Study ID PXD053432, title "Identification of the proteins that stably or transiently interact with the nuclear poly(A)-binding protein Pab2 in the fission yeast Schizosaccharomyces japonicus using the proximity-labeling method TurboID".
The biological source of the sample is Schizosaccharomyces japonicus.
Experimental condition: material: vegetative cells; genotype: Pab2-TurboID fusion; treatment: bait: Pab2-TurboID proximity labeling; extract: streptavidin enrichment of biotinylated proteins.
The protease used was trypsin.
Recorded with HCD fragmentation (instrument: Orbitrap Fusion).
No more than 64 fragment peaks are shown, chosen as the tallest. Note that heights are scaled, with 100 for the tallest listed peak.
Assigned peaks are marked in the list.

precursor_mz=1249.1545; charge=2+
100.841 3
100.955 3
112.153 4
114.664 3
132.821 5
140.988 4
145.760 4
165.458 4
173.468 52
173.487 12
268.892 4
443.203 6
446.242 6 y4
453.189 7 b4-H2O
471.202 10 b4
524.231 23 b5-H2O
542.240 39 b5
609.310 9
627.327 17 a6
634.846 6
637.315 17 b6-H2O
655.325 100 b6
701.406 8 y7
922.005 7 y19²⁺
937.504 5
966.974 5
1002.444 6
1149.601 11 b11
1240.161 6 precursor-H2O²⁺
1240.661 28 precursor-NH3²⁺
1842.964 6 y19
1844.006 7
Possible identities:
1. EHGFAIPAINVTSSSTAIAALEAAR [0.90]
Modifications: none | Calculated mass: 2496.2973 Da | Error: -1.1 ppm | Explained intensity: 67% | Taxon: Schizosaccharomyces japonicus | Measured neutral mass: 2496.294 Da